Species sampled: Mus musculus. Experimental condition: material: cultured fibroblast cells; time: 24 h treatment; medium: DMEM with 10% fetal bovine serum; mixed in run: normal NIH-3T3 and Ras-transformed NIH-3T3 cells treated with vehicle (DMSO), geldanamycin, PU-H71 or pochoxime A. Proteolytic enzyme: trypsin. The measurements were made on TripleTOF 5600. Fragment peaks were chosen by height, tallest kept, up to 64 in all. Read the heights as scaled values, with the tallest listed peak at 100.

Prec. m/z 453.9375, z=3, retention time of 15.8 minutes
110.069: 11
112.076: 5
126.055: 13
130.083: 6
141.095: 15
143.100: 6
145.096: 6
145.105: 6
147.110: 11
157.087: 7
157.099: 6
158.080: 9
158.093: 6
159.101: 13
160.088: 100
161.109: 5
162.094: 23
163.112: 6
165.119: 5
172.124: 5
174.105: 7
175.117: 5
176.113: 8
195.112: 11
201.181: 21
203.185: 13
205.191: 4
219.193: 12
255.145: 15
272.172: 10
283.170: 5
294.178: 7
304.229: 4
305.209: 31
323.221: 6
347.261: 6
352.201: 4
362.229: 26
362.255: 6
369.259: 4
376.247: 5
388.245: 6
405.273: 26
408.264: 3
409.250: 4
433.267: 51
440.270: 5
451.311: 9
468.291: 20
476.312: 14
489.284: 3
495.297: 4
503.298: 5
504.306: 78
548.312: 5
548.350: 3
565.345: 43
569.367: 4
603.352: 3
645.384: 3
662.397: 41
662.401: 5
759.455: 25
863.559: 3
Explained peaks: 175.117 = y1, 272.172 = y2, 468.291 = y4, 565.345 = y5, 662.397 = y6, 759.455 = y7, 362.229 = b1, 433.267 = b2, 504.306 = b3, 158.093 = y1-NH3, 255.145 = y2-NH3, 548.312 = y5-NH3, 645.384 = y6-NH3, 405.273 = a2, 476.312 = a3, 195.112 = internal PP, 294.178 = internal PPV, 305.209 = cleaved tag
Putative peptide: [iTRAQ8plex]-GAAPPPPPVPR [0.99]
Modified residues: an iTRAQ 8-plex tag on the N-terminus; Chemical formula: C56[13C]7H102N17[15N]O15; Mass error: -5.2 ppm; Backbone bonds with an ion: 9 of 10; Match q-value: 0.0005; Protein: KH domain-containing, RNA-binding, signal transduction-associated protein 1 (Khdrbs1, Q60749); Residues: 292-302; Protein's organism: Mus musculus; Measured neutral mass: 1358.791 Da